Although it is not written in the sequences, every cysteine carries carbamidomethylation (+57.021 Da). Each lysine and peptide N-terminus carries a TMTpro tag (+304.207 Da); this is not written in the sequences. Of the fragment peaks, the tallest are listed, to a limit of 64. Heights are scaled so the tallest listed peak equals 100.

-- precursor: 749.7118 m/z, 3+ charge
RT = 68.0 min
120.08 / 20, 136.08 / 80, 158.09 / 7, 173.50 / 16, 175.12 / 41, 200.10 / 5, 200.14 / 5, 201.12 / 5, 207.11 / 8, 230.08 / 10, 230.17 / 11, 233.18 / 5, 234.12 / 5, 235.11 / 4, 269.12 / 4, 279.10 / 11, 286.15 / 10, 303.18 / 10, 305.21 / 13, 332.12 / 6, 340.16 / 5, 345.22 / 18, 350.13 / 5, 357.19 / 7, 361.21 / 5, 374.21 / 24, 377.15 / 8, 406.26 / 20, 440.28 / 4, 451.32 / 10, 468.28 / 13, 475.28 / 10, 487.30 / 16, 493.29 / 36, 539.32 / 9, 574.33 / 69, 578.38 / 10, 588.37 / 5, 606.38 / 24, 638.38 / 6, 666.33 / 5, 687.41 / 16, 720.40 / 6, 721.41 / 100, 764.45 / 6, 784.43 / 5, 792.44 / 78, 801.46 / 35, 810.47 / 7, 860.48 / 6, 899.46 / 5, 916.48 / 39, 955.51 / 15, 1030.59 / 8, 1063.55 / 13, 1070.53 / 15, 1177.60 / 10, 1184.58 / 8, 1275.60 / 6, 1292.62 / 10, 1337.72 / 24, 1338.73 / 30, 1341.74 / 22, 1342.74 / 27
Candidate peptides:
1. TSIDAYDNFDNISLAQR: 99%
Mods: only the fixed ones | Calculated monoisotopic mass: 2246.1140 Da | Intensity explained: 76% | Bond coverage: 16 of 16 | Protein: Clathrin heavy chain 1 (Cltc, P11442) | Organism: Rattus norvegicus | Measured neutral mass: 2246.114 Da
Assignments:
120.08 / 20 "imm. F", 136.08 / 80 "imm. Y", 158.09 / 7 "y1-17", 173.50 / 16 "?", 175.12 / 41 "y1", 200.10 / 5 "int AQ", 200.14 / 5 "?", 201.12 / 5 "int SI", 207.11 / 8 "int AY-28", 230.08 / 10 "int DN", 230.17 / 11 "?", 233.18 / 5 "?", 234.12 / 5 "?", 235.11 / 4 "int AY", 269.12 / 4 "?", 279.10 / 11 "int YD", 286.15 / 10 "y2-17", 303.18 / 10 "y2", 305.21 / 13 "intact tag", 332.12 / 6 "?", 340.16 / 5 "?", 345.22 / 18 "?", 350.13 / 5 "int DAY", 357.19 / 7 "y3-17", 361.21 / 5 "?", 374.21 / 24 "y3", 377.15 / 8 "int DNF", 406.26 / 20 "b1", 440.28 / 4 "?", 451.32 / 10 "?", 468.28 / 13 "?", 475.28 / 10 "b2-18", 487.30 / 16 "y4", 493.29 / 36 "b2", 539.32 / 9 "?", 574.33 / 69 "y5", 578.38 / 10 "a3", 588.37 / 5 "b3-18", 606.38 / 24 "b3", 638.38 / 6 "?", 666.33 / 5 "?", 687.41 / 16 "y6", 720.40 / 6 "?", 721.41 / 100 "b4", 764.45 / 6 "a5", 784.43 / 5 "y7-17", 792.44 / 78 "b5", 801.46 / 35 "y7", 810.47 / 7 "?", 860.48 / 6 "?", 899.46 / 5 "y8-17", 916.48 / 39 "y8", 955.51 / 15 "b6", 1030.59 / 8 "?", 1063.55 / 13 "y9", 1070.53 / 15 "b7", 1177.60 / 10 "y10", 1184.58 / 8 "b8", 1275.60 / 6 "y11-17", 1292.62 / 10 "y11", 1337.72 / 24 "?", 1338.73 / 30 "?", 1341.74 / 22 "?", 1342.74 / 27 "?"

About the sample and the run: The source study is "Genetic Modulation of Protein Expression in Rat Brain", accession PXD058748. The origin of the sample is Rattus norvegicus. Protein digestion was performed with trypsin. The mass spectrometer used was Orbitrap Fusion, with HCD as the fragmentation method.